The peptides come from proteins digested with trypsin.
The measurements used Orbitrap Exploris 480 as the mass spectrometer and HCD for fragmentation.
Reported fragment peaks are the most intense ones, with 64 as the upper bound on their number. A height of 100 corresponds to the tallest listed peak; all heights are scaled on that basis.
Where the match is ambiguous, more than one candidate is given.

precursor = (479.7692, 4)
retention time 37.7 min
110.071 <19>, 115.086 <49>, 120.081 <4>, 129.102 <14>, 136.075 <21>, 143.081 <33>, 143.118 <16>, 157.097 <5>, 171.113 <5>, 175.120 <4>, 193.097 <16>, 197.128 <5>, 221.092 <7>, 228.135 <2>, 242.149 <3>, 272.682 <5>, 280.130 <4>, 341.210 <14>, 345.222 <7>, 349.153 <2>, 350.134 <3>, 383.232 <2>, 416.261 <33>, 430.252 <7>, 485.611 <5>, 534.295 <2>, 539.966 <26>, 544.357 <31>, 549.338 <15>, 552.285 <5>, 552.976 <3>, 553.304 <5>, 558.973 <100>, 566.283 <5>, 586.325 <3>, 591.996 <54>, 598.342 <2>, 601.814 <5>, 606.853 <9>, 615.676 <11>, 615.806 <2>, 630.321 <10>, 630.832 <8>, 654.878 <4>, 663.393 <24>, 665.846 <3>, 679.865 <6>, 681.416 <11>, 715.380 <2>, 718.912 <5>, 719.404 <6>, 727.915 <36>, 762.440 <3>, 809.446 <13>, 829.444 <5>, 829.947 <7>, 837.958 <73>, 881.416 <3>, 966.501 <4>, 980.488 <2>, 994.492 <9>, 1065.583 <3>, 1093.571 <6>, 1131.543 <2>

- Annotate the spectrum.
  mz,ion
175.120,y(1)
345.222,y(3)
416.261,y(4)
544.357,y(5)
272.682,y(5)(2+)
681.416,y(6)
341.210,y(6)(2+)
549.338,y(9)(2+)
606.853,y(10)(2+)
663.393,y(11)(2+)
727.915,y(12)(2+)
485.611,y(12)(3+)
809.446,y(13)(2+)
539.966,y(13)(3+)
837.958,y(14)(2+)
558.973,y(14)(3+)
591.996,y(15)(3+)
615.676,y(16)(3+)
143.081,b(2)
242.149,b(3)
598.342,y(10)-NH3(2+)
654.878,y(11)-NH3(2+)
718.912,y(12)-H2O(2+)
719.404,y(12)-NH3(2+)
829.444,y(14)-NH3(2+)
115.086,a(2)
129.102,internal-VG-CO
143.118,internal-AV-CO
157.097,internal-VG
171.113,internal-AV
193.097,internal-GY-CO
221.092,internal-GY
228.135,internal-AVG
350.134,internal-GYE
110.071,immonium H
120.081,immonium F
136.075,immonium Y
829.947,y(14)-NH3(2+) 13C

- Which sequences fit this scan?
  AAVGYELDRFLHKALGR (confidence 99%)

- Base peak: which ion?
  m/z 558.973, ion y(14)(3+), the last 14 residues (GYELDRFLHKALGR), charge 3+.

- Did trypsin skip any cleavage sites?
  2, after R9 and K13.